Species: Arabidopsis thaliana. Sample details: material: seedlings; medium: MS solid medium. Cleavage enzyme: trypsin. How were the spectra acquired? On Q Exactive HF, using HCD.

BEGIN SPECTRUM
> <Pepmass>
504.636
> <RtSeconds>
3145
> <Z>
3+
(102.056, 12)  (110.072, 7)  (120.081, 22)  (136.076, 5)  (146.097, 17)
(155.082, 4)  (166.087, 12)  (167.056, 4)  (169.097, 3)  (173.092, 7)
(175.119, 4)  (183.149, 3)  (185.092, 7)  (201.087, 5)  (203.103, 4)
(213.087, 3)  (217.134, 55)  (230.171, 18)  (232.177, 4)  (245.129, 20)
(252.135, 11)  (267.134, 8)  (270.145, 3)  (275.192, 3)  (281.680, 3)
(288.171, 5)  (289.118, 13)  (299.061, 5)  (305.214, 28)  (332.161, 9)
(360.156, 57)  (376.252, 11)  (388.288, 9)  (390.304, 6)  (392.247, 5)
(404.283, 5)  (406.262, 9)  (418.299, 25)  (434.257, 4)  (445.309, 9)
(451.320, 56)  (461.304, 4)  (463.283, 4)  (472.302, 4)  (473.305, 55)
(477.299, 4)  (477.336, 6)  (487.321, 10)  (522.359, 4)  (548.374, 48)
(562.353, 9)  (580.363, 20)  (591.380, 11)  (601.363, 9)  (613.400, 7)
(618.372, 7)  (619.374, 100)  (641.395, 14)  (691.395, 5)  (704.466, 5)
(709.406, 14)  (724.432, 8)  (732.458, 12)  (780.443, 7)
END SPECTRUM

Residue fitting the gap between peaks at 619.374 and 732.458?
The spacing of 113.084 matches leucine or isoleucine (L/I), whose residue mass is 113.084.

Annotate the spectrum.
- y1, 451.320
- y2, 580.363
- y3, 709.406
- y4, 780.443
- b1, 418.299
- b3, 619.374
- b4, 732.458
- y2-H2O, 562.353
- y2-H2O²⁺, 281.680
- y3-H2O, 691.395
- b2-H2O, 487.321
- b3-H2O, 601.363
- a1, 390.304
- a2, 477.336
- a3, 591.380
- a4, 704.466
- Imm-E, 102.056
- tag ion, 305.214

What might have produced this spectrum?
(+304.21)-LSNIAEEK(+304.21)
Posterior probability: 99%
Competing matches: none in contention